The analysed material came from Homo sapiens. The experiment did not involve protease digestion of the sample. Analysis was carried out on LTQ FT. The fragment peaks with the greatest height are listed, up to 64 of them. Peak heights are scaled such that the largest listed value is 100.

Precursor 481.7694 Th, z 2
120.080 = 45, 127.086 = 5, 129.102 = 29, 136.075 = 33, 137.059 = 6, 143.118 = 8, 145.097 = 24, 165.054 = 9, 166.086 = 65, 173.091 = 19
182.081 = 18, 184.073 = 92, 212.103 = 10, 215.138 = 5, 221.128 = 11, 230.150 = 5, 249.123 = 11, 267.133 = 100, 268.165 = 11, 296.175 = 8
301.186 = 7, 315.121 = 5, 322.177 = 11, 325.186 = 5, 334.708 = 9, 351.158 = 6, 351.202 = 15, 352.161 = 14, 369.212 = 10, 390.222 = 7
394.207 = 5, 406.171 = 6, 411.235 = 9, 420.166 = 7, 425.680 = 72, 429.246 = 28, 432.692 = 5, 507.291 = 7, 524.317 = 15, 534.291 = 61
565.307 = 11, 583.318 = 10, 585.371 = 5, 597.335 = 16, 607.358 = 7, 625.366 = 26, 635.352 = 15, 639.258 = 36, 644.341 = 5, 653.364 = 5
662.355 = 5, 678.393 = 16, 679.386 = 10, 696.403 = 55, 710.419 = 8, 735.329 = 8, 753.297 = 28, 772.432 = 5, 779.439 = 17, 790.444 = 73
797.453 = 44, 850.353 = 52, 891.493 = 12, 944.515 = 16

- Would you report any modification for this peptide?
  No, nothing to report.

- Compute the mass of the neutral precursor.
  By the relation M = (m/z − 1.00728) × 2, M is 961.524 Da.

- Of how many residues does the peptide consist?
  The peptide is 9 residues long.

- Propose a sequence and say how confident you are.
  1. ATKQPGITF (99%)

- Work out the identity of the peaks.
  {"120.080": "imm F", "145.097": "a2", "166.086": "y1", "173.091": "b2", "215.138": "IT internal", "230.150": "TK internal", "249.123": "y2-H2O", "267.133": "y2", "268.165": "PGI internal", "301.186": "b3", "369.212": "PGIT internal", "390.222": "b8-H2O^2+", "411.235": "b4-H2O", "429.246": "b4", "534.291": "y5", "565.307": "b6-H2O", "583.318": "b6", "644.341": "y6-H2O", "662.355": "y6", "678.393": "b7-H2O", "696.403": "b7", "772.432": "y7-H2O", "779.439": "b8-H2O", "790.444": "y7", "797.453": "b8", "891.493": "y8"}

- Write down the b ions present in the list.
  b2, b3, b4, b6, b7 and b8.